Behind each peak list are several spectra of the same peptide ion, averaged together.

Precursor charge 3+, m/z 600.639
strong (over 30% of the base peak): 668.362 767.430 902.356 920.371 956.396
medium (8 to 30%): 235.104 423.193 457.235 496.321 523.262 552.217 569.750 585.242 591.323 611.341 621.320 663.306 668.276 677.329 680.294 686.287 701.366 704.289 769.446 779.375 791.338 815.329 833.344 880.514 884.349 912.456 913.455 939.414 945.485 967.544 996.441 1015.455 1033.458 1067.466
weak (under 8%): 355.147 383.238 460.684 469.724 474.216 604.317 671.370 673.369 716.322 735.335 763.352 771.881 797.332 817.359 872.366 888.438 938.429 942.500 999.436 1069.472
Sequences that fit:
1) EKDTETESIVGDLHVK (99%)
Molecular formula: C76H126N20O30; Share of listed intensity explained: 56%; Bond coverage: 10 of 15
Fragment ions: {"355.147": "b3-H2O", "383.238": "y3", "423.193": "internal-GDLH", "460.684": "b8++", "474.216": "b4", "496.321": "y4", "585.242": "b5-H2O", "611.341": "y5", "668.362": "y6", "686.287": "b6-H2O", "704.289": "b6", "763.352": "y14-NH3++", "767.430": "y7", "771.881": "y14++", "815.329": "b7-H2O", "833.344": "b7", "880.514": "y8", "902.356": "b8-H2O", "920.371": "b8", "967.544": "y9", "1015.455": "b9-H2O", "1033.458": "b9"}

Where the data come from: Origin (species): Zea mays. Fragment ions were generated by CID.